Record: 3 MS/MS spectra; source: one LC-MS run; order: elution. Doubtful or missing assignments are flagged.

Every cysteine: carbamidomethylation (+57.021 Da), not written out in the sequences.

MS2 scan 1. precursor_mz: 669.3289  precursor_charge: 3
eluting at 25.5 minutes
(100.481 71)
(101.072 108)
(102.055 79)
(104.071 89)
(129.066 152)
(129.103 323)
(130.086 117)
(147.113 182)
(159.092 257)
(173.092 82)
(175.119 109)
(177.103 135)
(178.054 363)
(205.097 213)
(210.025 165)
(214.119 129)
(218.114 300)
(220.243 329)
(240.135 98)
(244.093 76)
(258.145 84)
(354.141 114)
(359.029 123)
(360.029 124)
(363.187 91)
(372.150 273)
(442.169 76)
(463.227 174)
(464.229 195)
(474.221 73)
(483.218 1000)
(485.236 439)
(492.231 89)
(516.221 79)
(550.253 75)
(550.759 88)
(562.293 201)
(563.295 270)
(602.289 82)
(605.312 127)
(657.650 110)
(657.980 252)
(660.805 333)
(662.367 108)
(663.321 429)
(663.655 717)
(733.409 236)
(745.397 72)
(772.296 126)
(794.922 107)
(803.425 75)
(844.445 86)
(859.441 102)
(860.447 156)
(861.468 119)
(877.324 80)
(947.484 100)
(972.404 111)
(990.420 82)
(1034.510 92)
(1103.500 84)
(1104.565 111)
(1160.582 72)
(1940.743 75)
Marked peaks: 147.113: y1; 363.187: y3; 492.231: y4; 605.312: y5; 733.409: y6; 861.468: y7; 1104.565: y9; 794.922: y13++; 859.441: y14++; 129.103: y1-H2O; 130.086: y1-NH3; 258.145: y2-H2O; 173.092: y3-H2O++; 474.221: y4-H2O; 844.445: y7-NH3; 772.296: b6-NH3; 101.072: a1; 663.321: prec-H2O+++; 663.655: prec-NH3+++; 102.055: Imm-E; 159.092: Imm-W
Best candidate: QCEKENLGWQKLESEK
Estimated probability: 99%
Other contenders: none in contention
Intensity explained: 33%
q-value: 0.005
Source protein: Desmoplakin (DSP, P15924)
Stretches of unproven order: Q1-C2, K4-L7, G8-W9, S14-E15

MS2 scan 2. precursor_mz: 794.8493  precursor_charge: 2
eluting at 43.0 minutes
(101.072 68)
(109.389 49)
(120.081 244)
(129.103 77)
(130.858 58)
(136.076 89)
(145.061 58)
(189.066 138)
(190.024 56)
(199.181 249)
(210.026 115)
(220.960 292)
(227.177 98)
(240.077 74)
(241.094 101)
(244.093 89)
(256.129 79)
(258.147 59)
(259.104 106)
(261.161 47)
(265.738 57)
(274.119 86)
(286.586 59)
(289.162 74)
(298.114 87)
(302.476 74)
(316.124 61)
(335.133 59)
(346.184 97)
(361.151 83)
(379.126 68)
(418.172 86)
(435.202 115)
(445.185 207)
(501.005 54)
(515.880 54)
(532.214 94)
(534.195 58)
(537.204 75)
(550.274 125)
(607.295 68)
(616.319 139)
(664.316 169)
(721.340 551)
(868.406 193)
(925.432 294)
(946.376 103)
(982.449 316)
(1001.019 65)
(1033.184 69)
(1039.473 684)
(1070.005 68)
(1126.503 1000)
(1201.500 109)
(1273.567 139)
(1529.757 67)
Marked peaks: no ion series assigned
Best candidate: no reliable match

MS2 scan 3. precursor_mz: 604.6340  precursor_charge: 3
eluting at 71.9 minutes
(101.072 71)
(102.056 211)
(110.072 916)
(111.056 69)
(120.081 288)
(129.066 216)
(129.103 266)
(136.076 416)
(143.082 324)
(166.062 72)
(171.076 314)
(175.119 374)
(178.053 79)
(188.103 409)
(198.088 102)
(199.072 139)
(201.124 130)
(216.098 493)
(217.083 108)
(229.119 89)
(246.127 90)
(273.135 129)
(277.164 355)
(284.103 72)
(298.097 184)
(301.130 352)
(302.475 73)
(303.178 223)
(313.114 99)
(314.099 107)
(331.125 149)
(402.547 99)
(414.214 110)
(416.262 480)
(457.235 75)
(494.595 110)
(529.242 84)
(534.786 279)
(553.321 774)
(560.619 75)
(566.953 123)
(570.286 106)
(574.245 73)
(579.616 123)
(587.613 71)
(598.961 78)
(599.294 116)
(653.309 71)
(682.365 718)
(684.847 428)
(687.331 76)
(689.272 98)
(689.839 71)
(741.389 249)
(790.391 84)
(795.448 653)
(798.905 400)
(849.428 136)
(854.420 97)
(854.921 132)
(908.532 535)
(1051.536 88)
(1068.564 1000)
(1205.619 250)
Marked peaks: 175.119: y1; 303.178: y2; 416.262: y3; 553.321: y4; 277.164: y4++; 682.365: y5; 795.448: y6; 908.532: y7; 1068.564: y8; 534.786: y8++; 1205.619: y9; 684.847: y10++; 741.389: y11++; 494.595: y11+++; 798.905: y12++; 849.428: y13++; 216.098: b2; 331.125: b3; 1051.536: y8-NH3; 790.391: y12-NH3++; 198.088: b2-H2O; 199.072: b2-NH3; 313.114: b3-H2O; 314.099: b3-NH3; 188.103: a2; 598.961: prec-NH3+++; 201.124: internal DL-CO; 217.083: internal TD; 229.119: internal DL; 273.135: internal YH-CO; 298.097: internal HC; 301.130: internal YH; 414.214: internal LYH; 529.242: internal DLYH; 574.245: internal LYHC; 101.072: Imm-Q; 102.056: Imm-E; 110.072: Imm-H; 136.076: Imm-Y; 599.294: prec-NH3+++ isotope
Best candidate: NTDLYHCLLEHLQR
Estimated probability: 99%
Other contenders: none in contention
Intensity explained: 79%
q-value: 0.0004
Source protein: Protein POF1B (POF1B, Q8WVV4)
Stretches of unproven order: none

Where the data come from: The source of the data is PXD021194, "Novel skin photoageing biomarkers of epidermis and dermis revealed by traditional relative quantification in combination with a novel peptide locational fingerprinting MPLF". The sample under study is from Homo sapiens. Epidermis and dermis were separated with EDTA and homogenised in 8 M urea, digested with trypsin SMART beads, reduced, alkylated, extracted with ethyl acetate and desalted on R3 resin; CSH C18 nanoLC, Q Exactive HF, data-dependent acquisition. Recorded for this sample: material: skin epidermis. Proteolysis was carried out with trypsin. Spectra were acquired by HCD fragmentation.